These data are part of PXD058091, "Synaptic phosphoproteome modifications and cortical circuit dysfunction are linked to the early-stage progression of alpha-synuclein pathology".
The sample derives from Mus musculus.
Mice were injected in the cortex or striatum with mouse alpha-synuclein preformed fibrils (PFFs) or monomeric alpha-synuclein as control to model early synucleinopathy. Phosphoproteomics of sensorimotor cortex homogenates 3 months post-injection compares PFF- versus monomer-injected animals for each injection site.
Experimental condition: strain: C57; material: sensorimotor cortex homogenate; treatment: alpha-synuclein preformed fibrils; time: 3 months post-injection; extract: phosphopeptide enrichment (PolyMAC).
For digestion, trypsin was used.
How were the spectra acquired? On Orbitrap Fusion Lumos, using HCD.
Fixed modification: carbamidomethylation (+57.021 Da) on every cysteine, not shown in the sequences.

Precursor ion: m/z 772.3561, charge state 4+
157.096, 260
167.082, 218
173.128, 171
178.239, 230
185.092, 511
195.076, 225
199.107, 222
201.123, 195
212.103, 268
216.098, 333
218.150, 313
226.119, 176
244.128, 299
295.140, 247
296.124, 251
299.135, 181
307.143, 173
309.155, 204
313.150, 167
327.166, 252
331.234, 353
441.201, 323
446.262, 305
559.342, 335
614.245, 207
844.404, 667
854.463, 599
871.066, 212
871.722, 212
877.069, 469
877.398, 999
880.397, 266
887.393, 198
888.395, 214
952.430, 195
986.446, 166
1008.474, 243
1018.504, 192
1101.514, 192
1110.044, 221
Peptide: AATTNPSQGEDLKMDEGNFKT[+79.9663]PDIDLAK, probable
Mods: phosphorylation on T21 | Precursor mass error: +0.1 ppm | Share of listed intensity explained: 38% | Source protein: Neural cell adhesion molecule 1 (Ncam1, P13595) | Organism: Mus musculus | Residues whose order the peaks leave open: A1-T3, T4-K13, M14-K20, T21-D23, A27-K28
Interpreted peaks:
157.096, 260 "unknown"
167.082, 218 "unknown"
173.128, 171 "unknown"
178.239, 230 "unknown"
185.092, 511 "unknown"
195.076, 225 "unknown"
199.107, 222 "unknown"
201.123, 195 "y2-17"
212.103, 268 "unknown"
216.098, 333 "unknown"
218.150, 313 "y2"
226.119, 176 "b3-18"
244.128, 299 "b3"
295.140, 247 "int(TNP-18)"
296.124, 251 "unknown"
299.135, 181 "int(NPS)"
307.143, 173 "unknown"
309.155, 204 "unknown"
313.150, 167 "int(TNP)"
327.166, 252 "b4-18"
331.234, 353 "y3"
441.201, 323 "b5-18"
446.262, 305 "y4"
559.342, 335 "y5"
614.245, 207 "int(PSQGED)"
844.404, 667 "unknown"
854.463, 599 "y8-98"
871.066, 212 "unknown"
871.722, 212 "unknown"
877.069, 469 "unknown"
877.398, 999 "unknown"
880.397, 266 "unknown"
887.393, 198 "y15^2"
888.395, 214 "unknown"
952.430, 195 "y8"
986.446, 166 "unknown"
1008.474, 243 "unknown"
1018.504, 192 "unknown"
1101.514, 192 "unknown"
1110.044, 221 "unknown"